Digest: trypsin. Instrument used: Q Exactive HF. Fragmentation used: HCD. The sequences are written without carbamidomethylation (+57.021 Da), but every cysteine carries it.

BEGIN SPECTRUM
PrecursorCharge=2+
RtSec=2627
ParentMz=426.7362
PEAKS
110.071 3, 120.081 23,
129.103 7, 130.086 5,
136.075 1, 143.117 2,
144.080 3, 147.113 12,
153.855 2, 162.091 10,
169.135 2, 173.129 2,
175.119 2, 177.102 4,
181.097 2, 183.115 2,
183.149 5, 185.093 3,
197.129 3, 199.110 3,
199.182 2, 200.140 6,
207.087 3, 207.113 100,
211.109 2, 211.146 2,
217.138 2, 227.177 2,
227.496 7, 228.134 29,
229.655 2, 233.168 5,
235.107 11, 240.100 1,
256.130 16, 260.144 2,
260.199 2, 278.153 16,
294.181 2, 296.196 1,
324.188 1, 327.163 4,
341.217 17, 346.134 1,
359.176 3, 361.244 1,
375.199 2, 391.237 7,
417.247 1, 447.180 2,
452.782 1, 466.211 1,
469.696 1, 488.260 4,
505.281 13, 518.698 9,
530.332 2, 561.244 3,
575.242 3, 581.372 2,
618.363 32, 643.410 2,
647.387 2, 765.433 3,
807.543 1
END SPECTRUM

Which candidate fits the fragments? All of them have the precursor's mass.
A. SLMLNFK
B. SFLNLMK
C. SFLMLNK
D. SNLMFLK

B

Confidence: 0.99
Fragment matches:
mz,ion
207.113,a2
618.363,y5
228.134,int. LN
120.081,imm F
341.217,int. LNL
278.153,y2
505.281,y4
147.113,y1
235.107,b2
391.237,y3
129.103,y1-H2O
200.140,int. LN-CO
130.086,y1-NH3
765.433,y6
359.176,int. NLM
260.144,y2-H2O